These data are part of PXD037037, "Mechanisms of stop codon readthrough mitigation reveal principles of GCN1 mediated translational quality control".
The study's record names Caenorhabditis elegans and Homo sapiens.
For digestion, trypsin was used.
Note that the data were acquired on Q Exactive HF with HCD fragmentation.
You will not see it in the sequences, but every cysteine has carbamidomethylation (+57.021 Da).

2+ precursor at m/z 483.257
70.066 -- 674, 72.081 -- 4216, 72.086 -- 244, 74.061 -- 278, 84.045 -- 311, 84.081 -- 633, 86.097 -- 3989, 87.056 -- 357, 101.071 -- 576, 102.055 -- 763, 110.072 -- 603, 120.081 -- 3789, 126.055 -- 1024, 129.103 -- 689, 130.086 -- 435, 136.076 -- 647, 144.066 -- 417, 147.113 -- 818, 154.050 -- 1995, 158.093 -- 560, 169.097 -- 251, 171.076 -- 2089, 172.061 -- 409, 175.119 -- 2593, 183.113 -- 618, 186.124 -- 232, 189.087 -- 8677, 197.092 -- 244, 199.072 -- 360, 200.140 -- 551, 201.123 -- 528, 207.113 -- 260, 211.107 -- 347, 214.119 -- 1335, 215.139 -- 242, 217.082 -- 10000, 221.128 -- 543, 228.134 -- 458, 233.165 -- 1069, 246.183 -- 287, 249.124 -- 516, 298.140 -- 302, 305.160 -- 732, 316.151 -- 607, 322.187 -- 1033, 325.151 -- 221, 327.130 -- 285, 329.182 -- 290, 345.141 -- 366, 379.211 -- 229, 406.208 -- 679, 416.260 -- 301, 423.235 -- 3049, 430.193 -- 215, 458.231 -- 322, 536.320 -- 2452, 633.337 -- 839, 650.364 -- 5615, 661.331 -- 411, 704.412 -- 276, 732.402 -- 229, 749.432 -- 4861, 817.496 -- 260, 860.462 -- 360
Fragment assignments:
y1+ +R: 175.119
y2+ +F: 322.187
y3+ +T: 423.235
y4+ +I: 536.320
y5+ +N: 650.364
y6+ +V: 749.432
b2+ +SE: 217.082
b3+ +V: 316.151
b4+ +N: 430.193
y1-NH3+: 158.093
y2-NH3+: 305.160
y3-NH3+: 406.208
y5-NH3+: 633.337
y6-NH3+: 732.402
y7-H2O+: 860.462
b2-H2O+: 199.072
b3-H2O+: 298.140
a2+: 189.087
internal-VN-CO: 186.124
internal-NI-CO: 200.140
internal-VN: 214.119
internal-IT: 215.139
internal-TF-CO: 221.128
internal-NI: 228.134
internal-TF: 249.124
internal-NIT: 329.182
immonium V: 72.081
immonium T: 74.061
immonium E-H2O: 84.045
immonium L/I: 86.097
immonium N: 87.056
immonium E: 102.055
immonium F: 120.081
Peptide matches:
* SEVNITFR (99%)
PTMs: none | Chemical formula: C42H68N12O14 | Calculated monoisotopic mass: 964.4978 Da | Share of listed intensity explained: 78% | Cleavages seen: 6 of 7 | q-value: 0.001 | Protein match: K Homology domain-containing protein (vgln-1, Q17832) | Organism: Caenorhabditis elegans | Measured neutral mass: 964.499 Da | Residues the ladder does not order: S1-E2